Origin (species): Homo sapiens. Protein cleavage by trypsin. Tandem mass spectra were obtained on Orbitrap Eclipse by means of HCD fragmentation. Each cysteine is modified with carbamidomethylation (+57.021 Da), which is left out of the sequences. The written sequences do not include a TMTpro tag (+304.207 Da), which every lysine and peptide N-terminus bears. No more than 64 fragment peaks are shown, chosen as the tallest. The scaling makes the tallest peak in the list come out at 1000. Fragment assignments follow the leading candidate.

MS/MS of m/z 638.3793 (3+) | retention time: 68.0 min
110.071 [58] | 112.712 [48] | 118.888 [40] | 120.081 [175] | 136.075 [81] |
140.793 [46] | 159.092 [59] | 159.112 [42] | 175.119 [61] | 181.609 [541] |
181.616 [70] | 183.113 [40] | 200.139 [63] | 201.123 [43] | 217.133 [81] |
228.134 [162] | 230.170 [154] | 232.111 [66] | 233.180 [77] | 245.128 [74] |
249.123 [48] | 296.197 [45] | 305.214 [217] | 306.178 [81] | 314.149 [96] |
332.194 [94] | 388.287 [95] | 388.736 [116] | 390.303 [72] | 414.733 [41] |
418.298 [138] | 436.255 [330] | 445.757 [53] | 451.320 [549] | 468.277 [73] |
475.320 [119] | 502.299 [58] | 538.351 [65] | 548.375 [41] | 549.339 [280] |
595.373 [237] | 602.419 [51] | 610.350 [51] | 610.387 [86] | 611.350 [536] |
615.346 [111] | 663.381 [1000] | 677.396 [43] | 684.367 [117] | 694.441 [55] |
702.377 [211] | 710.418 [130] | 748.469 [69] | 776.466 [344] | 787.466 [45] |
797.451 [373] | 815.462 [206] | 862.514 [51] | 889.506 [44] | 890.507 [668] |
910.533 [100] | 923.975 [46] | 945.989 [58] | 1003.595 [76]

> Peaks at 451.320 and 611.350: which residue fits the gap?
The gap comes to 160.030. The residue that fits is cysteine (C) with carbamidomethylation, residue mass 160.031.

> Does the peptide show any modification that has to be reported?
Nope.

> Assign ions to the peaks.
451.320 -> y1 | 611.350 -> y2 | 306.178 -> y2²⁺ | 710.418 -> y3 | 797.451 -> y4 | 910.533 -> y5 | 436.255 -> b1 | 549.339 -> b2 | 663.381 -> b3 | 776.466 -> b4 | 890.507 -> b5 | 1003.595 -> b6 | 748.469 -> a4 | 862.514 -> a5 | 183.113 -> internal LS-H2O | 200.139 -> internal IN-CO | 201.123 -> internal LS | 228.134 -> internal IN | 305.214 -> cleaved tag

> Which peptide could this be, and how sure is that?
MININILSVCK
Conf.: secure
Other contenders: n/a